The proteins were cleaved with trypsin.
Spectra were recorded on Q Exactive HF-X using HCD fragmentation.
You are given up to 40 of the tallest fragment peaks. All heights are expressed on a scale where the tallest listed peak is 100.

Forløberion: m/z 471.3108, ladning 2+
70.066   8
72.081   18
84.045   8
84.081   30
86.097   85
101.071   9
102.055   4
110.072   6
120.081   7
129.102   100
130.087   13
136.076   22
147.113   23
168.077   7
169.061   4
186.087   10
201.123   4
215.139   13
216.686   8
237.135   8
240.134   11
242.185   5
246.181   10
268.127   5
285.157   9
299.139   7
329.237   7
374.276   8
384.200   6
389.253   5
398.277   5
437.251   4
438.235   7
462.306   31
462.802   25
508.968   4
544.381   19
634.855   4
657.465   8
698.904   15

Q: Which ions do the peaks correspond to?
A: 147.11 y1, 246.18 y2, 374.28 y3, 544.38 y5, 657.47 y6, 329.24 y6²⁺, 186.09 b2, 285.16 b3, 129.10 y1-H2O, 130.09 y1-NH3, 168.08 b2-H2O, 169.06 b2-NH3, 268.13 b3-NH3, 437.25 b5-H2O, 438.24 b5-NH3, 389.25 b8-H2O²⁺, 101.07 a1, 462.31 precursor-H2O²⁺, 462.80 precursor-NH3²⁺, 242.19 int IK, 398.28 int GIKV, 72.08 imm(V), 84.05 imm(Q-NH3), 84.08 imm(K-NH3), 86.10 imm(L/I)

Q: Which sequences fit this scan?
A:
#1 QGVLGIKVK: near certain